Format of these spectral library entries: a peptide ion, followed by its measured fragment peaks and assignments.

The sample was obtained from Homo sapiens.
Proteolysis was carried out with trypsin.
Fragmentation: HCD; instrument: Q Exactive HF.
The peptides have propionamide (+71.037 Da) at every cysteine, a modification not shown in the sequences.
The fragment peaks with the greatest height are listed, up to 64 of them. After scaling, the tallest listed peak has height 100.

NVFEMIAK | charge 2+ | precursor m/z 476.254
70.066: 31, 72.081: 63 "immonium V", 74.061: 3, 84.045: 10 "immonium E-18",
84.081: 28 "immonium K-17", 86.097: 98 "immonium L/I", 87.056: 8 "a1", 88.040: 19,
101.071: 8, 104.053: 5 "immonium M", 110.071: 11, 120.081: 44 "immonium F",
127.087: 8, 129.102: 24 "y1-18", 130.065: 5, 130.087: 11 "y1-17",
133.086: 5, 136.076: 14, 141.102: 12, 143.118: 12,
147.113: 19 "y1", 159.092: 14, 169.097: 15, 173.128: 3,
175.120: 12, 183.149: 8, 185.166: 4, 186.124: 100 "a2",
187.145: 4, 193.098: 6, 199.180: 7, 200.139: 7 "y2-18",
201.124: 4 "y2-17", 211.146: 3, 213.160: 4, 214.119: 17 "b2",
217.137: 3, 218.150: 17 "y2", 230.151: 5, 233.165: 5,
257.129: 4, 260.199: 4, 261.091: 4 "int. EM", 277.119: 21 "int. FE",
316.168: 3 "int. MIA", 331.235: 7 "y3", 408.158: 18 "int. FEM", 432.261: 3,
459.226: 10, 462.276: 13 "y4", 464.727: 3, 465.219: 5,
489.255: 5, 493.248: 4, 521.245: 4 "int. FEMI", 573.304: 4 "y5-18",
577.257: 4, 591.317: 16 "y5", 726.354: 5, 738.385: 41 "y6",
741.465: 4, 756.332: 5, 847.430: 4, 869.413: 4
Posterior probability: 0.99